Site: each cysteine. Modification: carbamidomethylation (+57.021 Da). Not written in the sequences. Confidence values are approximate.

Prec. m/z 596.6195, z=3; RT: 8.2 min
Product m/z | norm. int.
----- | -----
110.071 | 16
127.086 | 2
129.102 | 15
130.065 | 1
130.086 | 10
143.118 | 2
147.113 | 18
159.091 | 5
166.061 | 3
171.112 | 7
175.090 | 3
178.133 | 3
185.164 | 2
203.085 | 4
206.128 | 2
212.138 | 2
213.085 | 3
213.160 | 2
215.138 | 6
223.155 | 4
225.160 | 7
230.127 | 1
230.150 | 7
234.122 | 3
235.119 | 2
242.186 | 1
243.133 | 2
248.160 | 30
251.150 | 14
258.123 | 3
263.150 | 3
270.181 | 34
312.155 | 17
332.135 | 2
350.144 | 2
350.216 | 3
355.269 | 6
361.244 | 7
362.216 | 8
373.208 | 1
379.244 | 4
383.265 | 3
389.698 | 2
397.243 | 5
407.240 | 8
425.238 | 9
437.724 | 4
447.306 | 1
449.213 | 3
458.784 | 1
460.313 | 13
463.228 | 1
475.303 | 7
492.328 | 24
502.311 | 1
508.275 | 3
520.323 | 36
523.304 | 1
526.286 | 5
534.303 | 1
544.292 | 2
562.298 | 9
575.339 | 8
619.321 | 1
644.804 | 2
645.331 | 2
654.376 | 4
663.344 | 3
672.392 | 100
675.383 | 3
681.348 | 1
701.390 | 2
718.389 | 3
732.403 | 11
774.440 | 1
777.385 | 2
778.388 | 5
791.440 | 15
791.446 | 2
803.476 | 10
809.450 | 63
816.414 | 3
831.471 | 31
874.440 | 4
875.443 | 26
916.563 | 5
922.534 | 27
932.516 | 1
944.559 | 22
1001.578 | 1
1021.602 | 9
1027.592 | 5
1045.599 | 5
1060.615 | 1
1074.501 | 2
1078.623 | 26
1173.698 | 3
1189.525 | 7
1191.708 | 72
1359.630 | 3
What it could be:
1. LEWAVDEEDTARPEK (prob. 0.90)
Formula: C77H118N20O29 | Calculated monoisotopic mass: 1786.8374 Da | Precursor error: -0.4 ppm | Bond coverage: 9 of 14 | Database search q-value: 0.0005 | Precursor neutral mass: 1786.837 Da
Fragment annotation:
y1-H2O: 129.102
y1-NH3: 130.086
y1: 147.113
imm. W: 159.091
a2: 215.138
b2: 243.133
y3: 373.208
y11^2+: 644.804
y6: 701.390
y7: 816.414
y9: 1074.501
y10: 1189.525
y12: 1359.630

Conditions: The sample: material: cells. The protease used was trypsin. These spectra were measured on Orbitrap Fusion Lumos.